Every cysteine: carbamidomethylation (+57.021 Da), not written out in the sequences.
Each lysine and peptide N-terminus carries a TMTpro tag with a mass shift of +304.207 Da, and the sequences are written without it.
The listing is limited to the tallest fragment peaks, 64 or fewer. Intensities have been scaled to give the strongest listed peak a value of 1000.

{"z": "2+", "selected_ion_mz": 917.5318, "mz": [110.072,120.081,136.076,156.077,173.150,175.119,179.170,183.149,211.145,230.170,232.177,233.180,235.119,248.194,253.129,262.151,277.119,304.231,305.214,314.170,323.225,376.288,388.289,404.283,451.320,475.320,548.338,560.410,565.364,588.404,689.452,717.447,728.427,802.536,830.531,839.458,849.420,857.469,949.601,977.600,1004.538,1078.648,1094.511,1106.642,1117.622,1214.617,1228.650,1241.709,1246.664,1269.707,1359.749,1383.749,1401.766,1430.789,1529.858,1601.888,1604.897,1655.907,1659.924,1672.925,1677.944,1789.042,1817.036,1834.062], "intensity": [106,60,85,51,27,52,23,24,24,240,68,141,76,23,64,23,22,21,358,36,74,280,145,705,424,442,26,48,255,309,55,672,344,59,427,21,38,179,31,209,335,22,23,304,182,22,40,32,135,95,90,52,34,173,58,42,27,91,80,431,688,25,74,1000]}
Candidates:
1. VALEIFEYNK (confident)
PTMs: only the fixed ones
Calculated monoisotopic mass: 1833.0533 Da
Explained intensity: 73%
Bond coverage: 9 of 9
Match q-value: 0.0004
Source protein: Large ribosomal subunit protein mL39 (MRPL39, A0A9F2RC17)
Species: Python bivittatus
Labelled peaks: {"120.08": "immonium F", "136.08": "immonium Y", "277.12": "internal FE", "305.21": "cleaved tag", "314.17": "internal ALE", "376.29": "a1", "404.28": "b1", "451.32": "y1", "475.32": "b2", "548.34": "y2-17", "560.41": "a3", "565.36": "y2", "588.40": "b3", "689.45": "a4", "717.45": "b4", "728.43": "y3", "802.54": "a5", "830.53": "b5", "839.46": "y4-18", "857.47": "y4", "949.60": "a6", "977.60": "b6", "1004.54": "y5", "1078.65": "a7", "1106.64": "b7", "1117.62": "y6", "1228.65": "y7-18", "1241.71": "a8", "1246.66": "y7", "1269.71": "b8", "1359.75": "y8", "1383.75": "b9", "1430.79": "y9", "1834.06": "p"}

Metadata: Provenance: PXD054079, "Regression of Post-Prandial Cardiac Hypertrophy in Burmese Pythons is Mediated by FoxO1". The sample under study is from Python bivittatus. The proteins were cleaved with trypsin. Analysis was carried out on Q Exactive HF-X. Processing: isotope clusters collapsed and converted to charge 1; other peaks left as measured.